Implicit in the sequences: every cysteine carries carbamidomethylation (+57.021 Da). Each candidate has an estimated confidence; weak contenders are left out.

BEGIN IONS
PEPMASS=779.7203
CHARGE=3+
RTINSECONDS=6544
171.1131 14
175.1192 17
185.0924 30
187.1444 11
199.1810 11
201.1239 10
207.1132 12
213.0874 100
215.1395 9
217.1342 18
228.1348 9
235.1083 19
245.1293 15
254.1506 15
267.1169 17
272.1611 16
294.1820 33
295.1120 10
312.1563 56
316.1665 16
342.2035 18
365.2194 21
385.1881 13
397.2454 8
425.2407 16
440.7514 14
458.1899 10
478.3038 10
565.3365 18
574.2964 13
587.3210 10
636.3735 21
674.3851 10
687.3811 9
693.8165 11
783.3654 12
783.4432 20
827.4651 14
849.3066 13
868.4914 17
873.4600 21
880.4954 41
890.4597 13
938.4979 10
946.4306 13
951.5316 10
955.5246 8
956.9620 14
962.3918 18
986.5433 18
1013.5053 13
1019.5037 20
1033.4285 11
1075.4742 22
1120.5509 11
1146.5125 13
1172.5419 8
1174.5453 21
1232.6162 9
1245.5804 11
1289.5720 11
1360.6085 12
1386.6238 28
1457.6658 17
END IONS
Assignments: a2 (185.0924), internal SL (201.1239), b2 (213.0874), internal PF-CO (217.1342), internal PF (245.1293), internal ASL-H2O (254.1506), internal ASL (272.1611), y2 (294.1820), b3 (312.1563), internal APF (316.1665), internal LID (342.2035), y3 (365.2194), a4 (397.2454), b4 (425.2407), y8++ (440.7514), y4 (478.3038), y5 (565.3365), internal PFASLA (587.3210), y6 (636.3735), b12++ (693.8165), y7 (783.4432), y8 (880.4954), b8 (938.4979), y9 (951.5316), y17++ (956.9620), y18++ (1013.5053), y20++ (1120.5509), b12 (1386.6238), b13 (1457.6658)
Match: PDVLIDREMSDDAPFASLAFK, confident
Mods: none
Chemical formula: C104H161N25O34S
Monoisotopic mass: 2336.1358 Da
Backbone bonds with an ion: 13 of 20
Protein: Elongation factor G (fusA, D5RDY1)
Taxon: Fusobacterium nucleatum
Measured neutral mass: 2336.139 Da
Termini: one end was not made by the enzyme
Order taken from the database: I5-E8, M9-D12, F20-K21

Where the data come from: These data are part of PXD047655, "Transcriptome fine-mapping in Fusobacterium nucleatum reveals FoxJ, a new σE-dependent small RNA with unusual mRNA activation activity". The biological source of the sample is Fusobacterium nucleatum subsp. nucleatum ATCC 23726. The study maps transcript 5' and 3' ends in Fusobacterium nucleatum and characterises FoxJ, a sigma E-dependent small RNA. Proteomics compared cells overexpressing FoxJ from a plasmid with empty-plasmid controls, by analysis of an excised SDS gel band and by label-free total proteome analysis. The protein sample was treated with trypsin for digestion. Tandem mass spectra were obtained on Orbitrap Fusion by means of HCD fragmentation.